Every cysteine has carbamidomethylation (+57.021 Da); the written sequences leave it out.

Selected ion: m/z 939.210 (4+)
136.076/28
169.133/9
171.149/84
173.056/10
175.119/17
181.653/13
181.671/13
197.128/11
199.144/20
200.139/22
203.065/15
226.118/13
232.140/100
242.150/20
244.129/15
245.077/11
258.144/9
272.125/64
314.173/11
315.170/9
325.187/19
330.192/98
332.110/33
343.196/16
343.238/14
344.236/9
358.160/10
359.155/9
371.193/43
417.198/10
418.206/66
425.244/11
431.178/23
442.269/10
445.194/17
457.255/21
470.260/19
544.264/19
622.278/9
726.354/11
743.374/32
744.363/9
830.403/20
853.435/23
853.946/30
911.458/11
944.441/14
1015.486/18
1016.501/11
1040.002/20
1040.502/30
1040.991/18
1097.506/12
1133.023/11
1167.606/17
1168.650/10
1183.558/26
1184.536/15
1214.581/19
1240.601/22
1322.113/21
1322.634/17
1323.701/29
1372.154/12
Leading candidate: VVDGVVSDEIVYLTADEEDRHVVAQANSPIDADGR - confident
Modified residues: none
Intensity explained: 59%
Bonds covered: 17 of 34
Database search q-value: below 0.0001
From protein: DNA-directed RNA polymerase subunit beta (rpoB, P9WGY9)
Position in protein: 519-553
Observed mass: 3752.811 Da
Matched peaks: immonium Y 136.076; a2 171.149; internal-DG 173.056; y1 175.119; b2 199.144; internal-SD 203.065; y2 232.140; internal-DE 245.077; internal-VDG 272.125; b3 314.173; internal-SDE 332.110; a4 343.196; internal-DEI 358.160; b4 371.193; y4 418.206; internal-VSDE 431.178; a5 442.269; internal-SDEI 445.194; b5 470.260; y7-NH3 726.354; y7 743.374; y8 830.403; y16 2+ 853.435; y9 944.441; y10 1015.486; y19 2+ 1040.002; y19 2+ iso1 1040.502; y20 2+ 1097.506; y21 2+ 1133.023; y22 2+ 1183.558; y12 1214.581

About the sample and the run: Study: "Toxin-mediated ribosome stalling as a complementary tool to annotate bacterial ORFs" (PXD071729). Sample source (organism): Mycobacterium tuberculosis H37Rv. Enzyme: trypsin. The instrument was Orbitrap Eclipse.